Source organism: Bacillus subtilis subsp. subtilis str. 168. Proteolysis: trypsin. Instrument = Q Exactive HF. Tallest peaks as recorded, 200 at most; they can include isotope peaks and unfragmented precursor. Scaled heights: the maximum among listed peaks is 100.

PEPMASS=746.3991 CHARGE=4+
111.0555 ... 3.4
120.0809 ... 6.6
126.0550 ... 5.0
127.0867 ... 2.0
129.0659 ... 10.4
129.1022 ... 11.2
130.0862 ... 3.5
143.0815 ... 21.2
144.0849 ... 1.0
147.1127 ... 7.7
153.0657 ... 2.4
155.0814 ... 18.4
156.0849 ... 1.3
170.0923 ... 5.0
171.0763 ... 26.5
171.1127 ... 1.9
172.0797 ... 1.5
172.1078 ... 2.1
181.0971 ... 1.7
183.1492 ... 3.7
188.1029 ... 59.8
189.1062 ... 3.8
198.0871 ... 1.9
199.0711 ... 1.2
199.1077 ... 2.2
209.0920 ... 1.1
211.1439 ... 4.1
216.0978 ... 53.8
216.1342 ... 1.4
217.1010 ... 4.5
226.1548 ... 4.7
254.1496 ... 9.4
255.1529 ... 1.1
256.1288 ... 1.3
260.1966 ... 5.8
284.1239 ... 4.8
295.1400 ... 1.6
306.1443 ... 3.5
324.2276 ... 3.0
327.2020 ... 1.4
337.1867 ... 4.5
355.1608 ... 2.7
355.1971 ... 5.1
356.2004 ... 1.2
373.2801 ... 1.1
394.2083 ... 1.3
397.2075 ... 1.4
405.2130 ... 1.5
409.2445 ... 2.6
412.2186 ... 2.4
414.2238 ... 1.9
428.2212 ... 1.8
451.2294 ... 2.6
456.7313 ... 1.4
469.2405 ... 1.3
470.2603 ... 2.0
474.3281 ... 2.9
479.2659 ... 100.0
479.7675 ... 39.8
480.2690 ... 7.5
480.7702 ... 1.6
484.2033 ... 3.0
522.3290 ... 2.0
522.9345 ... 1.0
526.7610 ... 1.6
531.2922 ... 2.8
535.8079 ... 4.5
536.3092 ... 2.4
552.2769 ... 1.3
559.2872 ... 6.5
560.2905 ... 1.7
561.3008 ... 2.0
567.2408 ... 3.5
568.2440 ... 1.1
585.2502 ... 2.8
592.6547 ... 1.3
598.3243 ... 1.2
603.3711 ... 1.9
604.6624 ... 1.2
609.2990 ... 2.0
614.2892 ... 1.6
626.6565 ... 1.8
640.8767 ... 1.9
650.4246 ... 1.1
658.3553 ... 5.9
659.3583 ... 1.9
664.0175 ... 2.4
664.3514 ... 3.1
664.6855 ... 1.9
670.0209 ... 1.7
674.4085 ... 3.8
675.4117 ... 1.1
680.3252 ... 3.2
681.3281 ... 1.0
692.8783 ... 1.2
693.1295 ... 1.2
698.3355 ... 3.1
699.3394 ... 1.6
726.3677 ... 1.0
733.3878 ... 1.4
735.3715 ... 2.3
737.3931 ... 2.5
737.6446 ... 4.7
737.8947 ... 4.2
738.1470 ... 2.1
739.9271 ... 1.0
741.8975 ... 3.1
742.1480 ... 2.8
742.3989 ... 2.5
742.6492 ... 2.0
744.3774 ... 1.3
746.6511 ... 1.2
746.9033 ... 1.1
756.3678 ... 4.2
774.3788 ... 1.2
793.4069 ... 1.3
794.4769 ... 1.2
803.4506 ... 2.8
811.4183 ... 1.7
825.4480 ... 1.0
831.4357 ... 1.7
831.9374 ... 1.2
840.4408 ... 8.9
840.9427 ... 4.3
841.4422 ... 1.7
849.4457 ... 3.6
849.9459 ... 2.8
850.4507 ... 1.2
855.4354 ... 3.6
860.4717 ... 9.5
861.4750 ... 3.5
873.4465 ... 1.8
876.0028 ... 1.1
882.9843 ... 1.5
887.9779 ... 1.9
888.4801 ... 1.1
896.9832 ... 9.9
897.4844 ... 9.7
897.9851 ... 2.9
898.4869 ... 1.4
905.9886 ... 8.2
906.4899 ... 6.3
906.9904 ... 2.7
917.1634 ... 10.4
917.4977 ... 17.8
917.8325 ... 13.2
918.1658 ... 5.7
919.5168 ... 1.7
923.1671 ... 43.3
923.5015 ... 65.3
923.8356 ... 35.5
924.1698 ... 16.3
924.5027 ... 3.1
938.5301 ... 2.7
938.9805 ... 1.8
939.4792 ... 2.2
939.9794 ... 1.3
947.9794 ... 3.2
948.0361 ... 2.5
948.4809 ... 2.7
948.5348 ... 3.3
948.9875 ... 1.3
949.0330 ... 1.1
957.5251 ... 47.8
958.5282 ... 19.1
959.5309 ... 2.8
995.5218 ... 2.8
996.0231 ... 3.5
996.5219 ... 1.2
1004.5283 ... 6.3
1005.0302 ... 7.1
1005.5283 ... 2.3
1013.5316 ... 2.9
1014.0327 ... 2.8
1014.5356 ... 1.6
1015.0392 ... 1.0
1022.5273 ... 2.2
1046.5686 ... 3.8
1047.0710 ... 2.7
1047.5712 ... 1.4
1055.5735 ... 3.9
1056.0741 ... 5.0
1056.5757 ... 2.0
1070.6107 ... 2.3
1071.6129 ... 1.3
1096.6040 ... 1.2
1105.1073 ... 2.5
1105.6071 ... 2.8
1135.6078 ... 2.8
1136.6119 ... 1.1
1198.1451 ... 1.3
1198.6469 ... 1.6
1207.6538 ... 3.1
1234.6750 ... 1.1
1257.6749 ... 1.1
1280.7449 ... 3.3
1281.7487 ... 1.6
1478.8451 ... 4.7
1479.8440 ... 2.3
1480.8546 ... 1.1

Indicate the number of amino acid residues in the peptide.
The peptide is 31 residues long.

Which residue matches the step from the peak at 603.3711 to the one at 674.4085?
The gap is 71.0374, which matches alanine (A), residue mass 71.0371.

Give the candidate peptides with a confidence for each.
NTPGVTGFVGSAGSGSKPTPLLPGEAETILK (high)

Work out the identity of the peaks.
mz,ion
120.0809,imm F
127.0867,internal PG-CO
129.0659,internal AG
129.1022,y1-H2O+
130.0862,y1-NH3+
147.1127,y1+
155.0814,internal PG
156.0849,internal PG 13C
171.1127,internal TP-CO
181.0971,internal TP-H2O
183.1492,internal PL-CO
188.1029,a2+
189.1062,a2+ 13C
198.0871,b2-H2O+
199.0711,b2-NH3+
199.1077,internal TP
211.1439,internal PL
216.0978,b2+
216.1342,internal SK
217.1010,b2+ 13C
226.1548,internal KP
254.1496,internal PGV
255.1529,internal PGV 13C
256.1288,internal TPG
260.1966,y2+
284.1239,internal PGE
295.1400,b3-H2O+
306.1443,internal TGF
324.2276,internal PLL
327.2020,internal KPT
355.1608,internal PGEA
355.1971,internal TPGV
356.2004,internal TPGV 13C
373.2801,y3+
397.2075,internal LPGE
405.2130,internal VTGF
409.2445,internal PTPL
412.2186,internal PGVTG
451.2294,b5-H2O+
469.2405,b5+
470.2603,y9-H2O++
474.3281,y4+
479.2659,y9++
479.7675,y9++ 13C
480.2690,y9++ 13C2
480.7702,y9++ 13C3
484.2033,internal PGEAE
522.3290,internal PTPLL
535.8079,y10++
536.3092,y10++ 13C
552.2769,b6-H2O+
559.2872,internal PGVTGF
560.2905,internal PGVTGF 13C
585.2502,internal PGEAET
603.3711,y5+
609.2990,b7-H2O+
640.8767,y12++
674.4085,y6+
675.4117,y6+ 13C
739.9271,y14++
741.8975,p-H2O++++
742.1480,p-NH3++++
742.3989,p-NH3++++ 13C
742.6492,p-NH3++++ 13C2
756.3678,b8-H2O+
774.3788,b8+
803.4506,y7+
855.4354,b9-H2O+
860.4717,y8+
861.4750,y8+ 13C
873.4465,b9+
876.0028,y17++
919.5168,y18++
923.1671,y29+++
923.5015,y29+++ 13C
923.8356,y29+++ 13C2
924.1698,y29+++ 13C3
947.9794,b21-H2O++
948.0361,y19++
948.4809,b21-H2O++ 13C
948.5348,y19++ 13C
948.9875,b21-H2O++ 13C2
949.0330,y19++ 13C2
957.5251,y9+
958.5282,y9+ 13C
959.5309,y9+ 13C2
1004.5283,b22-H2O++
1005.0302,b22-H2O++ 13C
1005.5283,b22-H2O++ 13C2
1013.5316,b22++
1014.0327,b22++ 13C
1014.5356,b22++ 13C2
1015.0392,b22++ 13C3
1046.5686,y22-H2O++
1047.0710,y22-H2O++ 13C
1047.5712,y22-H2O++ 13C2
1055.5735,y22++
1056.0741,y22++ 13C
1056.5757,y22++ 13C2
1070.6107,y10+
1071.6129,y10+ 13C
1105.1073,y23++
1105.6071,y23++ 13C
1198.1451,y25-H2O++
1198.6469,y25-H2O++ 13C
1257.6749,y26++
1280.7449,y12+
1281.7487,y12+ 13C
1478.8451,y14+
1479.8440,y14+ 13C
1480.8546,y14+ 13C2

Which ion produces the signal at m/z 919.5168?
m/z 919.5168 is due to y18++, that is, the last 18 residues (SGSKPTPLLPGEAETILK), charge 2+.

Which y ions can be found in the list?
y1, y2, y3, y4, y5, y6, y7, y8, y9, y10, y12, y14, y17, y18, y19, y22, y23, y26 and y29.

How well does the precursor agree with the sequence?
We calculate m/z 746.4000, so the error is -1.2 ppm.

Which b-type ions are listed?
b2, b5, b8, b9 and b22.